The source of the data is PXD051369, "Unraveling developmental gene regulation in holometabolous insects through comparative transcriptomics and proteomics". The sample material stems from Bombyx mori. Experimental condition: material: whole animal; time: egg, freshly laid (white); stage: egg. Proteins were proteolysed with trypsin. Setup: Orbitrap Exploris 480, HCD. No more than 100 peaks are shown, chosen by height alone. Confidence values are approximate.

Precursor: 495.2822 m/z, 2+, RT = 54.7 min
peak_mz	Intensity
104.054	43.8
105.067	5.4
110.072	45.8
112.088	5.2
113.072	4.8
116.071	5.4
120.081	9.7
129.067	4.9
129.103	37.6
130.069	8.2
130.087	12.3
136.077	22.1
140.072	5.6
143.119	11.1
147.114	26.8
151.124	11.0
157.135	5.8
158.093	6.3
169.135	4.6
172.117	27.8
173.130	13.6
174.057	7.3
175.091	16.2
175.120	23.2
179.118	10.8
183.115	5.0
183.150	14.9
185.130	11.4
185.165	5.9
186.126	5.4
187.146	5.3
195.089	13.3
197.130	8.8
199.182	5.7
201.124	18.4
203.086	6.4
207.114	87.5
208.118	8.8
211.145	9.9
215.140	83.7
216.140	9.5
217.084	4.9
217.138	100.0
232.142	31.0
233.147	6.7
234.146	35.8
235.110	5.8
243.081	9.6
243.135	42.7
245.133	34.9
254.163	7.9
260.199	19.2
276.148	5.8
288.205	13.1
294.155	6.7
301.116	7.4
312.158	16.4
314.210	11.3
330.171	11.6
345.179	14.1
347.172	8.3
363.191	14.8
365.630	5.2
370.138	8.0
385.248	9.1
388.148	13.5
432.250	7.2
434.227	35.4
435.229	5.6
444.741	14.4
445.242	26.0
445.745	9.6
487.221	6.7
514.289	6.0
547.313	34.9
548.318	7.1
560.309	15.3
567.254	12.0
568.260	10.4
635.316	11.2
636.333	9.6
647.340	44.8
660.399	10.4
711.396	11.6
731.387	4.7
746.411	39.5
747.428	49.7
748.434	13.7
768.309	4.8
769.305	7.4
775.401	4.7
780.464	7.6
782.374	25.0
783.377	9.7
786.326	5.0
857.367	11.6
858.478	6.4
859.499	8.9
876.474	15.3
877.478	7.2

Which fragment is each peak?
147.11 y1+ +K, 234.15 y2+ +S, 363.19 y3+ +E, 434.23 y4+ +A, 547.31 y5+ +I, 660.40 y6+ +I, 747.43 y7+ +S, 876.47 y8+ +E, 243.14 b2+ +LE, 330.17 b3+ +S, 129.10 y1-H2O+, 130.09 y1-NH3+, 345.18 y3-H2O+, 312.16 b3-H2O+, 215.14 a2+, 314.21 internal SII, 385.25 internal SIIA, 435.23 y4+ iso1, 548.32 y5+ iso1, 748.43 y7+ iso1, 877.48 y8+ iso1

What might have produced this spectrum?
LESIIAESK
Certainty: 0.99
Probable co-eluting peptide: MLVSGAGDIK, 2+, precursor 495.77. Ions: 245.13 b2+, 260.20 y2+, 432.25 y4+, 560.31 y6+, 647.34 y7+, 746.41 y8+, 859.50 y9+